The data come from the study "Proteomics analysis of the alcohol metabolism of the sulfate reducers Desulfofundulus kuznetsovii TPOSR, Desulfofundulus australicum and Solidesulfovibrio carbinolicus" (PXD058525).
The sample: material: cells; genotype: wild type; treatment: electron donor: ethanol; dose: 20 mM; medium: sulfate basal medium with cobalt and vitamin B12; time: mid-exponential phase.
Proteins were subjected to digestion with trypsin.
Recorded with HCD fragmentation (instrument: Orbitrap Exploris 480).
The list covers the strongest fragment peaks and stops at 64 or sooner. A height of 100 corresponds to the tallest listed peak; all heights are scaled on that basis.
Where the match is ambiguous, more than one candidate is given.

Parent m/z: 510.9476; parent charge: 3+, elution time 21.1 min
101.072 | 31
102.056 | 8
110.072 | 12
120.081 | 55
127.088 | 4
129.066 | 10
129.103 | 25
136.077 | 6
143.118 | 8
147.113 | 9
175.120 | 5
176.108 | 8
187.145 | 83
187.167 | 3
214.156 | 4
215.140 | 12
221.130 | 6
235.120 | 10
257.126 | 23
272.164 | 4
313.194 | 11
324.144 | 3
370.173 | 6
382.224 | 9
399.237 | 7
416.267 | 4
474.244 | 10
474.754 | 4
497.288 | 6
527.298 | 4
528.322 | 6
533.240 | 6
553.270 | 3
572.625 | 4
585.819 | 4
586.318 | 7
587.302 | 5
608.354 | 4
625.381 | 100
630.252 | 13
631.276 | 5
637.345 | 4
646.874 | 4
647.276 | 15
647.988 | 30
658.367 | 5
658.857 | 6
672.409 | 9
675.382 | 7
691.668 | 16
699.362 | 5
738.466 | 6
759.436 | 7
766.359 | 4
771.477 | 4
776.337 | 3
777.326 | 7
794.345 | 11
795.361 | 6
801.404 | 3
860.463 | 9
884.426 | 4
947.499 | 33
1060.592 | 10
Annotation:
101.072: immonium Q
110.072: immonium H
120.081: immonium F
129.103: y1-H2O
147.113: y1
187.145: a2
215.140: b2
257.126: internal-GAQ
272.164: b3
474.244: y9²⁺
585.819: y11-H2O²⁺
586.318: y11-NH3²⁺
658.367: y6
658.857: y13²⁺
860.463: y8
947.499: y9
1060.592: y10
Rank 1: TLGAQISTTGHFAVK (fairly confident, 90%)
Formula: C68H111N19O21 | Precursor error: +0.5 ppm | Share of listed intensity explained: 45%